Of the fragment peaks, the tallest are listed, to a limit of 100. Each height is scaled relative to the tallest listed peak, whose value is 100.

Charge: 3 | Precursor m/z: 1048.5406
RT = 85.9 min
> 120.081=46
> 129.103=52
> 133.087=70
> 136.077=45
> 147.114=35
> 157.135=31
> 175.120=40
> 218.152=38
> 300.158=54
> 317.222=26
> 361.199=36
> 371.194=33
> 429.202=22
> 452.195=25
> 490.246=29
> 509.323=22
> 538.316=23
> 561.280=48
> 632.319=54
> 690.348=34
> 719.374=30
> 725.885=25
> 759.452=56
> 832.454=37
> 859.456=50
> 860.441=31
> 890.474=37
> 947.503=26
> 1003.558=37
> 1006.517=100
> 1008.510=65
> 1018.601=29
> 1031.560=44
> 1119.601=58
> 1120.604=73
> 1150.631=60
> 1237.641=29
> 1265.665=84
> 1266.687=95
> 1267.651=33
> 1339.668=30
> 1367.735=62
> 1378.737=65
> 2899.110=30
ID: AIDAPIFHVNANDVEAVTFIFNLAAEWR
Chance of being right: 90%
PTMs: none
Elemental formula: C146H215N37O41
Precursor mass error: +3.9 ppm
Matched intensity: 41%
Bond coverage: 12 of 27
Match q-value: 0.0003
Source protein: 2-oxoglutarate dehydrogenase, mitochondrial (KGD1, P20967)
Position in protein: 462-489
Organism: Saccharomyces cerevisiae
Ions assigned: 1006.52 y8, 1266.69 y10, 1120.60 y9 isotope, 1367.74 y11, 1119.60 y9, 632.32 y5, 300.16 b3, 859.46 y7, 561.28 y4, 120.08 immonium F, 175.12 y1, 361.20 y2, 371.19 b4, 157.14 a2, 490.25 y3

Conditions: This one is from Saccharomyces cerevisiae. The sample: material: mitochondria; genotype: wild type; method: Orbitrap Exploris 480, DDA positive mode. Enzyme used for proteolysis: trypsin. Method used for fragmentation: HCD.